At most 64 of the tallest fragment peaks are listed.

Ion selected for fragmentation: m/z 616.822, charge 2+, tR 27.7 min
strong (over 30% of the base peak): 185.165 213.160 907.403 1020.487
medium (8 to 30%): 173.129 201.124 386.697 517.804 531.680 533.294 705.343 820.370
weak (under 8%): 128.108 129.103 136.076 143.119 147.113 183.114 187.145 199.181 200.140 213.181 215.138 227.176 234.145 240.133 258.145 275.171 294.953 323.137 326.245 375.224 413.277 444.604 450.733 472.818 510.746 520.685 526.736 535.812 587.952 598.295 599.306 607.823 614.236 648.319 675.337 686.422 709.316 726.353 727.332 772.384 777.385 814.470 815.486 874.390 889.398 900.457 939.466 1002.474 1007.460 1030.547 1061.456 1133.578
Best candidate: VILSDGDGTVEK [confident]
Mods: none; Formula: C52H89N13O21; Share of listed intensity explained: 74%; Cleavages seen: 9 of 11; Measured neutral mass: 1231.629 Da; Order not shown by the fragments: G8-T9, V10-E11
Peaks accounted for:
mz,ion
129.10,y1-H2O
147.11,y1
173.13,internal LS-CO
183.11,internal LS-H2O
185.17,a2
199.18,internal IL-CO
201.12,internal LS
213.16,b2
227.18,internal IL
258.15,y2-H2O
326.25,b3
375.22,y3
413.28,b4
510.75,y10++
533.29,y5
607.82,precursor-H2O++
648.32,y6
705.34,y7
820.37,y8
889.40,y9-H2O
907.40,y9
1002.47,y10-H2O
1020.49,y10
1133.58,y11

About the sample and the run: Biological source: Homo sapiens. The data were collected using HCD fragmentation.